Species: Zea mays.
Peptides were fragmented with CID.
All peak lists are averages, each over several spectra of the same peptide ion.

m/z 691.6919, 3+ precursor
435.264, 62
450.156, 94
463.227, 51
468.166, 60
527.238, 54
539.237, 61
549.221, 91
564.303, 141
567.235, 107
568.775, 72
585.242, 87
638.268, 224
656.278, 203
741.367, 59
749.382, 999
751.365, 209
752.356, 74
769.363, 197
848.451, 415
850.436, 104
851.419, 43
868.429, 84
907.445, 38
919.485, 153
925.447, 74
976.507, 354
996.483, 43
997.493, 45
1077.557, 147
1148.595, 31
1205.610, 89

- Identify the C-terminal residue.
  Arginine, i.e. R.

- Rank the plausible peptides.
  EDGPSVAIVGATGAVGQEFLR, 99%

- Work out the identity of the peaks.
  749.382 (y6) | 848.451 (y7) | 976.507 (y9) | 638.268 (b7-H2O) | 656.278 (b7) | 769.363 (b8) | 919.485 (y8) | 1077.557 (y10) | 564.303 (y4) | 567.235 (b6-H2O) | 1205.610 (y12) | 585.242 (b6) | 868.429 (b9) | 925.447 (b10) | 435.264 (y3) | 468.166 (b5-H2O) | 741.367 (a8) | 997.493 (b11 iso1) | 996.483 (b11) | 907.445 (b10-H2O) | 1148.595 (y11)

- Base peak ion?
  m/z: 749.382 | Ion: y6 | Description: the last 6 residues (GQEFLR), charge 1+

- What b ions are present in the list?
  b6, b7, b8, b9, b10 and b11.

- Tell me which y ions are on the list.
  y3, y4, y6, y7, y8, y9, y10, y11 and y12.

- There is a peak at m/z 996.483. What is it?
  The peak at m/z 996.483 is assigned to b11, which represents the first 11 residues (EDGPSVAIVGA), charge 1+.